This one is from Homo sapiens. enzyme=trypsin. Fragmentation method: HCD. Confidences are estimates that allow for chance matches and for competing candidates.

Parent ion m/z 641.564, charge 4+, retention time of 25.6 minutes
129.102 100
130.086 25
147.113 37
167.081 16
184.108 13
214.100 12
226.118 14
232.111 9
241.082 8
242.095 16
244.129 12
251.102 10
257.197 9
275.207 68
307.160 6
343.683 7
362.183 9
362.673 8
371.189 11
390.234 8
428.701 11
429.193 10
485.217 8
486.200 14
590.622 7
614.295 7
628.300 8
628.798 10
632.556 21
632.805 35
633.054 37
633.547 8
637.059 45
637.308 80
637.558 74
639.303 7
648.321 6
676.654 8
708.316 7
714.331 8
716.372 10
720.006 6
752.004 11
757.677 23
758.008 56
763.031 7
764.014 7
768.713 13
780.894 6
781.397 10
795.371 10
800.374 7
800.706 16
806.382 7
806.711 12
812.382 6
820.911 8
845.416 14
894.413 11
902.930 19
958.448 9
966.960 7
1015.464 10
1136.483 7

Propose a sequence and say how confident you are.
QMKDKQDEEQRLKEEEEDKK (prob. 99%)

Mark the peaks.
129.102  y1-H2O
130.086  y1-NH3
147.113  y1
232.111  a2
242.095  b2-H2O
244.129  internal KD
257.197  y2-H2O
275.207  y2
307.160  b5-H2O++
371.189  b6-H2O++
390.234  y3
428.701  b7-H2O++
429.193  b7-NH3++
485.217  b4-H2O
486.200  b4-NH3
614.295  b5-NH3
637.059  precursor-H2O++++
637.308  precursor-NH3++++
637.558  precursor-NH3++++ M+1
639.303  b15+++
648.321  y5
716.372  y11++
768.713  y18+++
780.894  y12++
781.397  y12++ M+1
806.382  b19+++
806.711  b19+++ M+1
820.911  b13-NH3++
845.416  y13++
894.413  y14-NH3++
902.930  y14++
966.960  y15++

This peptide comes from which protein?
Calreticulin (CALR, P27797), residues 356 to 375.

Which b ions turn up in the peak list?
b15 and b19.

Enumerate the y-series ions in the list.
y1, y2, y3, y5, y11, y12, y13, y14, y15 and y18.

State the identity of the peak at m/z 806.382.
Identity of m/z 806.382: b19+++ - the first 19 residues (QMKDKQDEEQRLKEEEEDK), charge 3+.